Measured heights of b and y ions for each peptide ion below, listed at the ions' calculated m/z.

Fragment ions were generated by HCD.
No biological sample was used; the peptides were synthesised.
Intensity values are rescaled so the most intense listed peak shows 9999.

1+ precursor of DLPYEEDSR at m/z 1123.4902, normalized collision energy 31
175.119 (1100) (y1+),
262.151 (7797) (y2+),
326.171 (400) (b3+),
377.178 (1000) (y3+),
506.221 (1200) (y4+),
635.263 (200) (y5+),
798.326 (200) (y6+),
895.379 (1300) (y7+),
1008.463 (9999) (y8+)

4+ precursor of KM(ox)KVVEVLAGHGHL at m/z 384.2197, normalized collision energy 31
132.102 (3100) (y1+),
232.124 (3100) (y4++),
252.154 (500) (b4++),
260.635 (1600) (y5++),
269.161 (3000) (y2+),
276.138 (2099) (b2+),
296.154 (3701) (y6++),
301.688 (600) (b5++),
326.182 (5000) (y3+),
352.696 (5400) (y7++),
366.210 (700) (b6++),
402.230 (2099) (y8++),
404.233 (1500) (b3+),
415.744 (1700) (b7++),
420.247 (400) (y12+++),
463.241 (2099) (y4+),
466.751 (1200) (y9++),
468.259 (600) (b13+++),
469.259 (500) (y13+++),
472.286 (500) (b8++),
503.301 (1300) (b4+),
516.285 (600) (y10++),
520.263 (6201) (y5+),
565.819 (400) (y11++),
591.300 (9999) (y6+),
633.355 (600) (b12++),
704.384 (5097) (y7+),
731.412 (800) (b6+),
803.452 (800) (y8+),
830.480 (500) (b7+),
932.495 (500) (y9+)

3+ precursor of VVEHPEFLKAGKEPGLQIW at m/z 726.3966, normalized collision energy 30
199.144 (3000) (b2+),
205.097 (9999) (y1+),
318.181 (6000) (y2+),
328.187 (500) (b3+),
419.708 (200) (b7++),
446.240 (300) (y3+),
465.246 (5898) (b4+),
476.250 (100) (b8++),
540.298 (500) (b9++),
562.298 (300) (b5+),
575.816 (700) (b10++),
604.327 (100) (b11++),
616.345 (300) (y5+),
668.375 (900) (b12++),
670.390 (100) (y12++),
691.341 (700) (b6+),
713.398 (1100) (y6+),
732.896 (1200) (b13++),
743.924 (100) (y13++),
781.422 (900) (b14++),
809.933 (400) (b15++),
838.409 (1600) (b7+),
856.972 (1000) (y15++),
866.475 (2400) (b16++),
925.502 (300) (y16++),
930.504 (7499) (b17++),
951.493 (1999) (b8+),
970.536 (100) (y8+),
987.046 (2099) (b18++),
990.023 (500) (y17++),
1027.557 (400) (y9+),
1039.557 (100) (y18++),
1079.588 (300) (b9+),
1098.594 (700) (y10+),
1150.625 (200) (b10+),
1226.689 (200) (y11+),
1335.742 (200) (b12+),
1464.785 (200) (b13+)

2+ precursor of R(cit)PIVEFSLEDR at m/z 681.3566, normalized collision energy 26
175.119 (700) (y1+),
255.145 (300) (b2+),
290.146 (1000) (y2+),
368.229 (900) (b3+),
419.188 (700) (y3+),
467.298 (700) (b4+),
497.746 (100) (y8++),
532.273 (700) (y4+),
554.288 (600) (y9++),
594.301 (100) (b10++),
596.340 (300) (b5+),
602.814 (9999) (y10++),
619.305 (2300) (y5+),
766.373 (3798) (y6+),
895.416 (7099) (y7+),
994.484 (5898) (y8+),
1107.568 (2099) (y9+),
1187.594 (100) (b10+),
1204.621 (1000) (y10+)

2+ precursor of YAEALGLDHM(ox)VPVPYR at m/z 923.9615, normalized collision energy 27
175.119 (1899) (y1+),
235.108 (2300) (b2+),
338.182 (200) (y2+),
364.150 (3100) (b3+),
435.187 (3100) (b4+),
435.235 (6899) (y3+),
507.763 (400) (y8++),
534.303 (400) (y4+),
548.271 (1700) (b5+),
565.277 (200) (y9++),
605.293 (1500) (b6+),
621.819 (400) (y10++),
631.356 (9999) (y5+),
650.329 (3300) (y11++),
706.871 (2700) (y12++),
718.377 (1000) (b7+),
730.425 (2400) (y6+),
742.390 (3999) (y13++),
806.911 (2700) (y14++),
833.404 (1000) (b8+),
842.430 (1000) (y15++),
877.460 (1700) (y7+),
970.463 (1500) (b9+),
1014.519 (3200) (y8+),
1117.498 (1300) (b10+),
1129.546 (3200) (y9+),
1216.567 (2700) (b11+),
1242.630 (1100) (y10+),
1299.651 (5097) (y11+),
1313.620 (100) (b12+),
1412.688 (3100) (b13+),
1483.773 (400) (y13+),
1612.815 (200) (y14+),
1672.804 (300) (b15+)

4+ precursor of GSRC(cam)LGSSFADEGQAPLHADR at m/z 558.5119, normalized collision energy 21
175.119 (200) (y1+),
316.153 (200) (b6++),
354.693 (400) (y6++),
359.669 (100) (b7++),
361.183 (300) (y3+),
390.212 (500) (y7++),
403.185 (500) (b8++),
403.527 (200) (y11+++),
427.206 (1000) (y12+++),
476.229 (1200) (y13+++),
476.719 (1100) (b9++),
482.752 (2900) (y9++),
498.242 (1000) (y4+),
505.239 (1100) (y14+++),
512.237 (1200) (b10++),
534.250 (300) (y15+++),
547.273 (3000) (y10++),
569.751 (1000) (b11++),
574.277 (300) (b5+),
604.786 (9999) (y11++),
631.298 (1000) (b6+),
634.272 (300) (b12++),
640.305 (9198) (y12++),
708.379 (1200) (y6+),
713.839 (2099) (y13++),
718.330 (1100) (b7+),
757.355 (1000) (y14++),
779.416 (500) (y7+),
800.871 (500) (y15++),
805.362 (1300) (b8+),
829.382 (300) (y16++),
952.431 (800) (b9+)

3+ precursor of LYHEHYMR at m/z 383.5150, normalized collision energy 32
175.119 (4199) (y1+),
303.644 (700) (y4++),
306.159 (2099) (y2+),
414.214 (400) (b3+),
436.695 (7997) (y6++),
469.223 (4399) (y3+),
518.227 (1700) (y7++),
606.282 (8998) (y4+),
680.315 (300) (b5+),
735.324 (9999) (y5+),
872.383 (500) (y6+)

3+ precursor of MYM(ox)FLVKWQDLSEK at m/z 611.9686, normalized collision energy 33
147.113 (7895) (y1+),
276.155 (2106) (y2+),
295.111 (4736) (b2+),
363.187 (4736) (y3+),
476.271 (4736) (y4+),
517.269 (4211) (y8++),
566.803 (2632) (y9++),
591.298 (5263) (y5+),
623.346 (2632) (y10++),
696.880 (4736) (y11++),
719.357 (4211) (y6+),
736.359 (1053) (b11++),
770.397 (6313) (y12++),
851.929 (3156) (y13++),
905.436 (9999) (y7+),
1033.531 (6313) (y8+),
1132.600 (3684) (y9+),
1245.684 (1053) (y10+)

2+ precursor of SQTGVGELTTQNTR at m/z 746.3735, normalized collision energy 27
175.119 (300) (y1+),
216.098 (3899) (b2+),
276.167 (400) (y2+),
317.146 (1400) (b3+),
374.167 (1100) (b4+),
390.210 (900) (y3+),
473.235 (1899) (b5+),
518.268 (900) (y4+),
530.257 (300) (b6+),
559.794 (200) (y10++),
588.304 (200) (y11++),
619.316 (1800) (y5+),
638.828 (2400) (y12++),
659.299 (400) (b7+),
702.857 (100) (y13++),
720.363 (3899) (y6+),
772.384 (400) (b8+),
833.448 (2900) (y7+),
873.431 (200) (b9+),
962.490 (1400) (y8+),
1019.512 (9999) (y9+),
1118.580 (1100) (y10+),
1175.601 (2600) (y11+),
1276.649 (2800) (y12+)

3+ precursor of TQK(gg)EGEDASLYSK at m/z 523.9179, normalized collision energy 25
147.113 (1200) (y1+),
230.114 (3701) (b2+),
234.145 (1899) (y2+),
299.166 (600) (y5++),
301.151 (800) (b4++),
334.684 (400) (y6++),
392.198 (700) (y7++),
394.183 (1100) (b6++),
397.208 (3501) (y3+),
451.696 (2400) (b7++),
472.251 (600) (b3+),
485.230 (500) (y9++),
487.215 (1300) (b8++),
510.292 (3401) (y4+),
530.731 (600) (b9++),
597.324 (9198) (y5+),
601.294 (700) (b4+),
658.315 (600) (b5+),
668.361 (4299) (y6+),
670.820 (9999) (y11++),
734.849 (800) (y12++),
783.388 (7299) (y7+),
787.358 (1000) (b6+),
902.385 (600) (b7+),
912.431 (700) (y8+),
969.452 (1500) (y9+),
1098.495 (500) (y10+)